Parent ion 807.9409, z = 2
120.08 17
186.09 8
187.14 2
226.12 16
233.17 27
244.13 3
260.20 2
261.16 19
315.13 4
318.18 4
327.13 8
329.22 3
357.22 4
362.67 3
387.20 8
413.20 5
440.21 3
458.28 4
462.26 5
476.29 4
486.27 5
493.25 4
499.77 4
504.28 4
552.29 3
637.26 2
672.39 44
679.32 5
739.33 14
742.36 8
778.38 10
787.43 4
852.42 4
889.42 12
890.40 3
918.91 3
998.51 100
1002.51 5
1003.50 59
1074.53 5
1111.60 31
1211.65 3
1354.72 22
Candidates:
1) FLGSVLPNDPISDIK: 99%
Mods: none | Chemical formula: C74H119N17O23 | Calculated mass: 1613.8665 Da | Error: +0.5 ppm | Explained intensity: 68% | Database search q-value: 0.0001 | Protein match: Uncharacterized protein LOC113500894 (LOC113500894, A0A7E5WB08) | Position in protein: 805-819 | Organism: Trichoplusia ni | Order not fixed by the main ion series: F1-L2, S4-V5, P7-N8, P10-I11, S12-D13, I14-K15
Identified fragments: y_9 at 998.51; y_6 at 672.39; y_10 at 1111.60; a_2 at 233.17; y_13 at 1354.72; b_2 at 261.16; imm F at 120.08; GSV-H2O internal at 226.12; b_4-H2O at 387.20; PND internal at 327.13; DPIS internal at 413.20; y_4 at 462.26; b_5-H2O at 486.27; b_5 at 504.28; a_5 at 476.29; y_9++ at 499.77; b_3 at 318.18; y_7 at 787.43; y_3-H2O at 357.22; LPND internal at 440.21; GSV internal at 244.13; y_2 at 260.20

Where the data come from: Organisms in this study: Spodoptera frugiperda and Trichoplusia ni. The sample: strain: High Five; material: cells; extract: tryptic peptides, high pH reversed-phase prefractionated; method: MaxQuant Andromeda peak list, HCD FTMS. Cleaved with trypsin. Note that fragments of known charge are reported as if singly charged.